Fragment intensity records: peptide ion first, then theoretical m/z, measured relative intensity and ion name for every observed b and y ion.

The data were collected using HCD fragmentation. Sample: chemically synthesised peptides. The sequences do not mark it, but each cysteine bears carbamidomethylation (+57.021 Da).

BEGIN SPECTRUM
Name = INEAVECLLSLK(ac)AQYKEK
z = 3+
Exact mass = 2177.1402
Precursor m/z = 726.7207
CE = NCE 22
     Mass abundance       ion
  147.113       2.0       y1+
  228.134      33.0       b2+
  357.177      19.0       b3+
  428.214       9.0       b4+
  527.282       5.0       b5+
  761.919      11.0     y12++
  826.440      64.0     y13++
  875.974      68.0     y14++
  911.493      56.0     y15++
  936.515       1.0       y7+
  976.014     100.0     y16++
 1033.035      50.0     y17++
 1136.631       2.0       y9+
END SPECTRUM

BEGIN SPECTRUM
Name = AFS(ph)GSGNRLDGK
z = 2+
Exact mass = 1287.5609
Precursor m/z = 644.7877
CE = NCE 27
     Mass abundance       ion
  147.113      13.0       y1+
  204.134     100.0       y2+
  219.113      12.0       b2+
  319.161      18.0       y3+
  386.111      14.0       b3+
  452.236      31.0      y9++
  535.735      30.0     y10++
  702.389       7.0       y6+
  759.411      27.0       y7+
  846.443      13.0       y8+
  857.330       6.0       b8+
  903.464      45.0       y9+
  970.414       6.0       b9+
 1070.463      13.0      y10+
 1085.441      42.0      b10+
END SPECTRUM

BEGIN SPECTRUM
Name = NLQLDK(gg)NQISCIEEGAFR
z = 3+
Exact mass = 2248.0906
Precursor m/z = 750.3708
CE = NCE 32
     Mass abundance       ion
  175.119      20.0       y1+
  228.134      27.0       b2+
  322.187       7.0       y2+
  356.193      19.0       b3+
  393.224       4.0       y3+
  450.246      29.0       y4+
  469.277       4.0       b4+
  534.775       3.0      b8++
  579.289      25.0       y5+
  708.331      55.0       y6+
  821.415      25.0       y7+
  826.442       6.0       b6+
  947.460       6.0     y15++
  964.463       4.0     b16++
  981.446      31.0       y8+
 1068.478     100.0       y9+
 1181.562      21.0      y10+
 1309.620       6.0      y11+
 1423.663       9.0      y12+
END SPECTRUM

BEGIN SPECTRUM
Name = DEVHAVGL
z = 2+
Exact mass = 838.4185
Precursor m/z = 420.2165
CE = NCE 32
     Mass abundance       ion
  132.102      95.0       y1+
  189.123      87.0       y2+
  241.106       2.0      b4++
  245.077      27.0       b2+
  276.624       2.0      b5++
  288.192       1.0       y3+
  344.145       3.0       b3+
  359.229       1.0       y4+
  481.204     100.0       b4+
  496.288       9.0       y5+
  552.241     100.0       b5+
  595.356       8.0       y6+
  651.310      16.0       b6+
  708.331      15.0       b7+
END SPECTRUM

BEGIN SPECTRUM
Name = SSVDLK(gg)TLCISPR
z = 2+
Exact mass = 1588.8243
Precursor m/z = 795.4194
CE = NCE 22
     Mass abundance       ion
  272.172      37.0       y2+
  359.204      87.0       y3+
  389.167      17.0       b4+
  472.288      26.0       y4+
  502.251      20.0       b5+
  544.798       8.0      y8++
  601.340      34.0      y9++
  632.318      58.0       y5+
  658.853      58.0     y10++
  708.387      40.0     y11++
  744.389      53.0       b6+
  745.403      45.0       y6+
  845.436      12.0       b7+
  846.450     100.0       y7+
  958.520      39.0       b8+
 1088.588      68.0       y8+
 1118.551      20.0       b9+
 1201.672      15.0       y9+
 1231.635      58.0      b10+
 1316.699      15.0      y10+
 1318.667      21.0      b11+
END SPECTRUM

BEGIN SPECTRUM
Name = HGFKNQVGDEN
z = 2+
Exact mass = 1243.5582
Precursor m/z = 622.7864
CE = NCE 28
     Mass abundance       ion
  133.061      12.0       y1+
  195.088      42.0       b2+
  262.103      16.0       y2+
  292.651       1.0      b5++
  342.156      16.0       b3+
  356.680       5.0      b6++
  377.130       6.0       y3+
  406.214      28.0      b7++
  434.152      18.0       y4+
  434.725      10.0      b8++
  470.251      10.0       b4+
  492.238     100.0      b9++
  525.746       2.0      y9++
  533.220      18.0       y5+
  554.257       2.0     y10++
  556.760      90.0     b10++
  584.294       5.0       b5+
  661.279       5.0       y6+
  712.353      22.0       b6+
  775.322       4.0       y7+
  811.421      47.0       b7+
  868.442      12.0       b8+
  903.417       8.0       y8+
  983.469      16.0       b9+
 1050.485      13.0       y9+
 1107.506      28.0      y10+
 1112.512       3.0      b10+
END SPECTRUM

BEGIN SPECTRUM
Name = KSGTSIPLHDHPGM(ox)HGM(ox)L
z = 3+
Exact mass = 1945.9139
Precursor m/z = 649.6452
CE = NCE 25
     Mass abundance       ion
  216.134      11.5       b2+
  279.137      11.5       y2+
  336.159      11.5       y3+
  387.667       3.8      y7++
  456.197      23.1      y8++
  461.261       7.7      b9++
  473.218       7.7       y4+
  513.710      11.5      y9++
  518.775      34.6     b10++
  574.320      11.5       b6+
  582.240      15.4     y10++
  587.304      46.1     b11++
  664.341       3.8     b13++
  687.308      30.8     y12++
  737.859       7.7     b14++
  774.327      34.6       y7+
  784.456       7.7       b8+
  787.366      11.5     y14++
  806.388      30.8     b15++
  834.899      19.2     b16++
  837.890       3.8     y15++
  866.401      34.6     y16++
  908.417      15.4     b17++
  909.917     100.0     y17++
  911.386       7.7       y8+
 1026.413       7.7       y9+
 1036.542      11.5      b10+
END SPECTRUM

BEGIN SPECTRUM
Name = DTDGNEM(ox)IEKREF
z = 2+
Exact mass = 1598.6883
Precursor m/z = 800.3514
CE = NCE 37
     Mass abundance       ion
  166.086       6.0       y1+
  217.082      40.0       b2+
  332.109      13.0       b3+
  389.130      12.0       b4+
  411.229       2.0      y6++
  451.230      58.0       y3+
  484.747       6.0      y7++
  503.173       9.0       b5+
  549.268       4.0      y8++
  579.325     100.0       y4+
  606.290       5.0      y9++
  632.216      13.0       b6+
  634.801      16.0     y10++
  692.314       7.0     y11++
  708.367      85.0       y5+
  742.838       4.0     y12++
  779.251       4.0       b7+
  821.452      56.0       y6+
  968.487      18.0       y7+
 1097.530       9.0       y8+
 1268.594       4.0      y10+
END SPECTRUM

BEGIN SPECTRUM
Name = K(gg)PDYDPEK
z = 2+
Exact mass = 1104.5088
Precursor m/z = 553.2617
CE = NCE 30
     Mass abundance       ion
  147.113      19.0       y1+
  276.155       5.0       y2+
  340.198      11.0       b2+
  373.208     100.0       y3+
  415.688       2.0      b6++
  432.193       3.0      y7++
  455.225       7.0       b3+
  488.235       4.0       y4+
  618.288       6.0       b4+
  651.298      10.0       y5+
  733.315      86.0       b5+
  766.325      15.0       y6+
  830.368       2.0       b6+
  863.378      57.0       y7+
  959.411      15.0       b7+
END SPECTRUM